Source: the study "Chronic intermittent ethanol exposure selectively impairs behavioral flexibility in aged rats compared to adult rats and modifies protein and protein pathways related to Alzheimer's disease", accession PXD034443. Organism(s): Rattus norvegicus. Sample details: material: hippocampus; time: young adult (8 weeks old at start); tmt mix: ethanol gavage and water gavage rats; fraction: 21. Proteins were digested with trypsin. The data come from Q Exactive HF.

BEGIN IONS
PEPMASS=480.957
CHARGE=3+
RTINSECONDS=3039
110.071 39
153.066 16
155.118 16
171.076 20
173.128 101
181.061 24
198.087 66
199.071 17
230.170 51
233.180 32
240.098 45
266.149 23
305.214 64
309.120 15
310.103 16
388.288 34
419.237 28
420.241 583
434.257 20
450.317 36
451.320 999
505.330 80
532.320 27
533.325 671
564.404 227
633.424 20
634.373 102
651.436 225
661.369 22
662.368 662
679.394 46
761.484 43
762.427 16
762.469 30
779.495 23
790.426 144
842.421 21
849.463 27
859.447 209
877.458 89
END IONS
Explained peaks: 451.320 (y_1), 564.404 (y_2), 651.436 (y_3), 779.495 (y_4), 420.241 (b_1), 533.325 (b_2), 662.368 (b_3), 790.426 (b_4), 877.458 (b_5), 633.424 (y_3-18), 761.484 (y_4-18), 762.469 (y_4-17), 859.447 (b_5-18), 505.330 (a_2), 634.373 (a_3), 762.427 (a_4), 849.463 (a_5), 305.214 (whole tag)
Sequence: (tmtpro)-DIEQSIK(tmtpro) (99%)
Modified residues: a TMTpro tag on the N-terminus and a TMTpro tag on K7 | Molecular formula: C51[13C]14H111N11[15N]4O20 | Monoisotopic mass: 1439.8481 Da | Intensity explained: 86% | Species: Rattus norvegicus | Neutral mass: 1439.849 Da